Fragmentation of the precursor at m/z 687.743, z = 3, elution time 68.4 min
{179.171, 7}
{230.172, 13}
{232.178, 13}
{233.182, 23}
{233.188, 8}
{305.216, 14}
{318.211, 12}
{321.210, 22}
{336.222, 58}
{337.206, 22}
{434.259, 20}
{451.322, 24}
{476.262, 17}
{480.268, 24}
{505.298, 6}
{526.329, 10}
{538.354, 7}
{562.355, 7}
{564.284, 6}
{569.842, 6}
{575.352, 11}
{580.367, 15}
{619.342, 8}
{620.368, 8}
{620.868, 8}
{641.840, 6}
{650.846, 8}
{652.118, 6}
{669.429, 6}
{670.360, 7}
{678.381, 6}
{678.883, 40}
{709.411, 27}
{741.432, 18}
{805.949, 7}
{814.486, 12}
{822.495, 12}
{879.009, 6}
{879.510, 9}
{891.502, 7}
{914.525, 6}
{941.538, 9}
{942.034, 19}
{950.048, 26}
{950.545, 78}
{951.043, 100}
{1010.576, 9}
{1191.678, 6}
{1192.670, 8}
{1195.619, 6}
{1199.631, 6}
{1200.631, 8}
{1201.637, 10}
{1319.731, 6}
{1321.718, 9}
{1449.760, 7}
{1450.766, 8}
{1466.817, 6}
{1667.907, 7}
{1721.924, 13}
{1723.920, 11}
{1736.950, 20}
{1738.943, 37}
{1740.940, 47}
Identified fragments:
y3 709.41
y1 451.32
b1 434.26
b8²⁺ 741.43
y2 580.37
cleaved tag 305.22
y9²⁺ 814.49
y4 822.50
b4²⁺ 526.33
y6 1010.58
b6²⁺+i 620.87
b6²⁺ 620.37
b3 619.34
y2-H2O 562.36
b9²⁺ 805.95
b2 505.30
b5²⁺ 569.84
Potential peptides:
* [+304.2071]-EANK[+304.2071]STIEEK[+304.2071]	secure
Molecular formula: C71[13C]21H156N16[15N]6O29; Theoretical neutral mass: 2060.1935 Da; Explained intensity: 21%; Source protein: Regulator of G-protein signaling 20 (Rgs20, Q9QZB1); Position in protein: 152-161; Organism: Mus musculus

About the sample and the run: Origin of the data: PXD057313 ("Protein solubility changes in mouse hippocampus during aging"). The sample originates from Mus musculus. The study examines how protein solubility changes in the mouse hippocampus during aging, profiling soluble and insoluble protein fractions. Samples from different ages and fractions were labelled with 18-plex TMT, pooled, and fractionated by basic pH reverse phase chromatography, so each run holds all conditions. Sample conditions: run type: fraction series; material: hippocampus; fraction: 40. Protease for the digest: trypsin. Run on Orbitrap Exploris 480, fragmented with HCD.